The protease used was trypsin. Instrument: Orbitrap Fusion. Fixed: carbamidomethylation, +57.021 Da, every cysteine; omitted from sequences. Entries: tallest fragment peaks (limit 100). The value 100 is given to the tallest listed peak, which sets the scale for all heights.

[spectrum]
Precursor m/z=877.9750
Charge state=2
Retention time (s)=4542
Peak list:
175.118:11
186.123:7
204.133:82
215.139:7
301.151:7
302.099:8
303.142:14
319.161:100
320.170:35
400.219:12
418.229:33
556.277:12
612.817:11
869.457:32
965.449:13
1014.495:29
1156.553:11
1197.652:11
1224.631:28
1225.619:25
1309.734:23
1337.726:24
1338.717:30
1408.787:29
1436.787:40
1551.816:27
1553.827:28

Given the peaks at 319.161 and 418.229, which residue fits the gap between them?
The residue matching the gap of 99.068 is valine (V), residue mass 99.068.

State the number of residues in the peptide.
Length: 17 residues.

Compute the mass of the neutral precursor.
1753.935 Da, which is the difference m/z − 1.00728 multiplied by 2.

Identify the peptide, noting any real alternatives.
YRPPAETAAGPLLVN[Deamidated]GK
Chance of being right: 0.99

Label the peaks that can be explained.
319.161 -> y_3, 204.133 -> y_2, 1436.787 -> b_14, 320.170 -> b_2, 418.229 -> y_4, 869.457 -> p-NH3^2, 1338.717 -> y_14, 1408.787 -> a_14, 1014.495 -> b_10, 1224.631 -> b_12, 1551.816 -> b_15, 1337.726 -> b_13, 303.142 -> b_2-NH3, 400.219 -> y_4-H2O, 556.277 -> b_11^2, 612.817 -> b_12^2, 301.151 -> y_3-H2O, 186.123 -> y_2-H2O

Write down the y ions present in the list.
y2, y3, y4 and y14.

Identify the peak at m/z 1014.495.
mz=1014.495; ion=b_10; description=the first 10 residues (YRPPAETAAG), charge 1+

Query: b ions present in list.
b2, b10, b11, b12, b13, b14 and b15.

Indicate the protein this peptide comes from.
Propionyl-CoA carboxylase alpha chain (pccA, Q5LUF3, Ruegeria pomeroyi), residues 358 to 374.